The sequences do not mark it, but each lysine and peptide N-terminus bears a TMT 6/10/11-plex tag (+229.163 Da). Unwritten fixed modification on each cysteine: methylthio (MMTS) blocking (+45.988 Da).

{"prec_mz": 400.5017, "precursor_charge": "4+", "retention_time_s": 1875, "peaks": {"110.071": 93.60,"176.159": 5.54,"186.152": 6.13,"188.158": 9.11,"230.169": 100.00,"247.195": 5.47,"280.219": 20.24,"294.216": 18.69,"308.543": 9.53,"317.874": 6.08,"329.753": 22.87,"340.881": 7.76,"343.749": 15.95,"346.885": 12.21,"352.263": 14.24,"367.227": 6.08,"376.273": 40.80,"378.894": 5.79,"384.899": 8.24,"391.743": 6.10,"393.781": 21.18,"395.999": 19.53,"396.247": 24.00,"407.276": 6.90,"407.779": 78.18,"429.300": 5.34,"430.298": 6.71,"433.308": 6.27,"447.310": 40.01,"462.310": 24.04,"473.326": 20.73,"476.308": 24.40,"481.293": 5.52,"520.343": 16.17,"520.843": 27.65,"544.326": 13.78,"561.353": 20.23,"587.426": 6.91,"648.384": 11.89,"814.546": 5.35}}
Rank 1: KVQHSNAK (prob. 99%)
Modifications: only the fixed ones
Molecular formula: C62[13C]12H126N17[15N]3O18
Error: -6.0 ppm
Intensity explained: 68%
Bond coverage: 7 of 7
Stretches of unproven order: none
Assignments: 230.169: cleaved tag, 110.071: imm(H), 407.779: b3^2, 376.273: y1, 447.310: y2, 476.308: b4^2, 396.247: parent-NH3^4, 561.353: y3, 395.999: parent-H2O^4, 294.216: b1^2, 343.749: b2^2, 544.326: y3-NH3, 346.885: b5^3, 648.384: y4, 384.899: b6^3, 587.426: b1, 317.874: b4^3, 814.546: b3, 429.300: y2-H2O

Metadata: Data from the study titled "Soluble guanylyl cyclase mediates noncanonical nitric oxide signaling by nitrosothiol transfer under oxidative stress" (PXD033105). The study covers Mus musculus and Rattus norvegicus. Proteins were proteolysed with trypsin. These spectra were measured on Q Exactive HF.